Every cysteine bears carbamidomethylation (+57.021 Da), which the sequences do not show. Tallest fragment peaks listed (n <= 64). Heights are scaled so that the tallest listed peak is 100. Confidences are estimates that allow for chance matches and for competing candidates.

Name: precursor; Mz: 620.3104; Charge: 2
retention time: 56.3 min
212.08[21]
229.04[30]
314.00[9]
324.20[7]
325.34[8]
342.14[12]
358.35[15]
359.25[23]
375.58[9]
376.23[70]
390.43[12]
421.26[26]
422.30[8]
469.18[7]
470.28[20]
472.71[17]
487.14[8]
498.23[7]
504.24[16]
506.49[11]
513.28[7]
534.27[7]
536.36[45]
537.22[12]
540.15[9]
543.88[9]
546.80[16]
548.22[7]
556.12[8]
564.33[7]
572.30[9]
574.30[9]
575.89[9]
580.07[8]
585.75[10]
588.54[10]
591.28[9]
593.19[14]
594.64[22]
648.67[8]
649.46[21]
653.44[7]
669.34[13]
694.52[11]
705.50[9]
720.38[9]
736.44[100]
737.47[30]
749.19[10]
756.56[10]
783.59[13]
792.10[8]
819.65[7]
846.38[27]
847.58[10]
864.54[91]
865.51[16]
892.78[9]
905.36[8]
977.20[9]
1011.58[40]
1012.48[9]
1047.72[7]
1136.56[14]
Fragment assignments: 421.26 y3, 536.36 y4, 649.46 y5, 325.34 y5++, 736.44 y6, 864.54 y7, 1011.58 y8, 506.49 y8++, 229.04 b2, 376.23 b3, 504.24 b4, 591.28 b5, 212.08 b2-NH3, 359.25 b3-NH3, 487.14 b4-NH3, 574.30 b5-NH3, 422.30 y3 isotope, 537.22 y4 isotope, 737.47 y6 isotope, 865.51 y7 isotope, 1012.48 y8 isotope
Best candidate: NNFQSLDFVR - confident, 99%
Mass error: +1.5 ppm
Cleavages seen: 6 of 9
Measured neutral mass: 1238.606 Da

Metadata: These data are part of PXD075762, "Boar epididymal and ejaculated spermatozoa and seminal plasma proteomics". Sample: Sus scrofa domesticus. Recorded for this sample: strain: Pietrain; material: epididymal spermatozoa; health: mature fertile; fraction: gel band 18; extract: SDS extraction, SDS-PAGE in-gel tryptic digest. The proteins were cleaved with trypsin. Instrument used: LTQ Orbitrap Velos. Fragmentation used: CID. Fragment masses are of low resolution, good to about 0.5 m/z.